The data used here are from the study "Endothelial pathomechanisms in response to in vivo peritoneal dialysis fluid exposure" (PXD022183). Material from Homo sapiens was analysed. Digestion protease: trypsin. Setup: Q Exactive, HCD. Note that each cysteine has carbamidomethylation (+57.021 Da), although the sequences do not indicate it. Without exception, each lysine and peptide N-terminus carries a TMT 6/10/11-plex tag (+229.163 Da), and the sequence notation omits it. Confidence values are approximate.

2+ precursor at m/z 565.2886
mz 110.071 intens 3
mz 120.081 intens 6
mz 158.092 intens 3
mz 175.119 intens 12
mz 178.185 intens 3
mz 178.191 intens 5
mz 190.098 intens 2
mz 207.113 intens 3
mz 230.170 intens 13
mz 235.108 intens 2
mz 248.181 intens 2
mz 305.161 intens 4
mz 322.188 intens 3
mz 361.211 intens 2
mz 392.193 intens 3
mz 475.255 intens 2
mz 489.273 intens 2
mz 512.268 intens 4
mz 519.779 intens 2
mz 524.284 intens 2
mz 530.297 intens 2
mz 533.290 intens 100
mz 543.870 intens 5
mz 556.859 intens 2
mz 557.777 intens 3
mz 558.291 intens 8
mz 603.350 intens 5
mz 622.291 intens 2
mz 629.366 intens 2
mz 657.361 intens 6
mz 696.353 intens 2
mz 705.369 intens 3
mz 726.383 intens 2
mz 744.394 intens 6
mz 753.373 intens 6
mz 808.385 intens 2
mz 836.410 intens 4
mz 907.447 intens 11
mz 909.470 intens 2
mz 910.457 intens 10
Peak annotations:
  175.119 y1 +R
  322.188 y2 +F
  696.353 y6
  753.373 y7 +G
  622.291 b4
  808.385 b6 +VS
  158.092 y1-17
  305.161 y2-17
  392.193 y3-17
  558.291 b4-64
  657.361 b5-64
  744.394 b6-64
  533.290 precursor-64^2
  120.081 F immonium
  230.170 cleaved tag
Candidates:
1) M[Oxidation]GGMVSFR | 65%
2) MGGM[Oxidation]VSFR | 35%
The fragments leave the site open.
Precursor neutral mass: 1128.563 Da